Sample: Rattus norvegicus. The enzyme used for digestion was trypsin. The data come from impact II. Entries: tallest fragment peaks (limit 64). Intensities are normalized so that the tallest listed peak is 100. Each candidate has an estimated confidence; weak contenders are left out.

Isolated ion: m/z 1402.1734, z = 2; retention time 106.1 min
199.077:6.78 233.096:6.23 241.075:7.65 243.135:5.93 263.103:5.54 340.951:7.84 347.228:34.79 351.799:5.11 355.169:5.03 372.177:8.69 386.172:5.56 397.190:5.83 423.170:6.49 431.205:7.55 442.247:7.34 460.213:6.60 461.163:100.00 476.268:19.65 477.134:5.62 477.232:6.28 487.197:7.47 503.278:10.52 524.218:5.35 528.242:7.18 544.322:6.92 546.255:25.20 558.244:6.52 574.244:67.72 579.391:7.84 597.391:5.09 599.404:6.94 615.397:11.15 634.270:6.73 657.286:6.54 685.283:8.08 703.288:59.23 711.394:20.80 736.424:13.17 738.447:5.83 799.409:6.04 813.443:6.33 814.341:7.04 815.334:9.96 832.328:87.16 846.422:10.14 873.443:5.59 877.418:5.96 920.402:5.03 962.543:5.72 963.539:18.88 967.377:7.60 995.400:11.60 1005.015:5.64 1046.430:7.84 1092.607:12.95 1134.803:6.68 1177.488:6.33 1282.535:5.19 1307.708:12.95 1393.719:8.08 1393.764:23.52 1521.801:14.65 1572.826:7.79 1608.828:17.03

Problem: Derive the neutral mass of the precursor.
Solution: Taking the proton mass 1.00728 off the m/z and then multiplying by 2 gives 2802.332 Da.

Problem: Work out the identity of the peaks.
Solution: 461.163 -> b4; 832.328 -> b7; 574.244 -> b5; 703.288 -> b6; 347.228 -> y3; 546.255 -> a5; 1393.764 -> y12; 476.268 -> y4; 963.539 -> y8; 1608.828 -> y14; 1521.801 -> y13; 736.424 -> y6; 1092.607 -> y9; 995.400 -> b8; 685.283 -> b6-H2O; 487.197 -> int. DLEE; 1177.488 -> b10-H2O; 1282.535 -> b11

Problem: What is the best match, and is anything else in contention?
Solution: [Gln->pyro-Glu]-QSFDLEEYSLSQSTLEQVFLELSK (99%)

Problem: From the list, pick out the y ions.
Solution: y3, y4, y6, y8, y9, y12, y13 and y14.

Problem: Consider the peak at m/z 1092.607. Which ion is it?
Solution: m/z 1092.607 is identified as y9, representing the last 9 residues (EQVFLELSK), charge 1+.

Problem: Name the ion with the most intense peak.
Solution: The identity of the m/z 461.163 peak is b4: the first 4 residues (QSFD), charge 1+.